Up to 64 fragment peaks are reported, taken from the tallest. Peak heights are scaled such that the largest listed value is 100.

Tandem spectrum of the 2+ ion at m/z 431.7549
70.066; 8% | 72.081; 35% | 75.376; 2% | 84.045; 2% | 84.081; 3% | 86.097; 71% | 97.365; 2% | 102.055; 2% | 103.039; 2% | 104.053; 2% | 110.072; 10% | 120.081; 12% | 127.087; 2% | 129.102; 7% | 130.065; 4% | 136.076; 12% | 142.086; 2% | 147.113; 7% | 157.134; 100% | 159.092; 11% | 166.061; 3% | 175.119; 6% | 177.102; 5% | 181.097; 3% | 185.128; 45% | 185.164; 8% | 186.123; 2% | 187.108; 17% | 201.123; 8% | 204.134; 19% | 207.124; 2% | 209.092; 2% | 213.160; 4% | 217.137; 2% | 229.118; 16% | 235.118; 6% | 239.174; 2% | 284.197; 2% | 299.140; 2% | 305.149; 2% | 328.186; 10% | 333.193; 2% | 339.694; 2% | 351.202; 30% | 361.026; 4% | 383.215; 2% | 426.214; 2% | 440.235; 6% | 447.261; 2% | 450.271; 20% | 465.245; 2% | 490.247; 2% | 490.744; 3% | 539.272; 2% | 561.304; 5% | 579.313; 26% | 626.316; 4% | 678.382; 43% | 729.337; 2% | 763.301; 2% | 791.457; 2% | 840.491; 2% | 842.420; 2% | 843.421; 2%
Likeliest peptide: ALVEVFGK (99%)
Modifications: none
Molecular formula: C41H67N9O11
Error: -0.9 ppm
Share of listed intensity explained: 79%
Protein match: Oligoendopeptidase, pepF/M3 family (Pden_1832, A1B335)
Position in protein: 240-247
Explained peaks:
72.081,Imm-V
84.045,Imm-E-H2O
84.081,Imm-K-NH3
86.097,Imm-L/I
102.055,Imm-E
120.081,Imm-F
129.102,y1-H2O+
147.113,y1+
157.134,a2+
185.128,b2+
185.164,internal LV-CO
186.123,y2-H2O+
187.108,y2-NH3+
201.123,internal VE-CO
204.134,y2+
213.160,internal LV
229.118,internal VE
284.197,b3+
328.186,internal VEV
333.193,y3-H2O+
339.694,y6++
351.202,y3+
450.271,y4+
561.304,y5-H2O+
579.313,y5+
678.382,y6+

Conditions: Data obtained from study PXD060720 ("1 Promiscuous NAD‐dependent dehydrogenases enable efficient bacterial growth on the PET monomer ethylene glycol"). This one is from Paracoccus denitrificans SD1. Sample details: material: cells. Peptides were generated by digestion with trypsin. Fragment spectra were generated by HCD and measured on Orbitrap Exploris 480.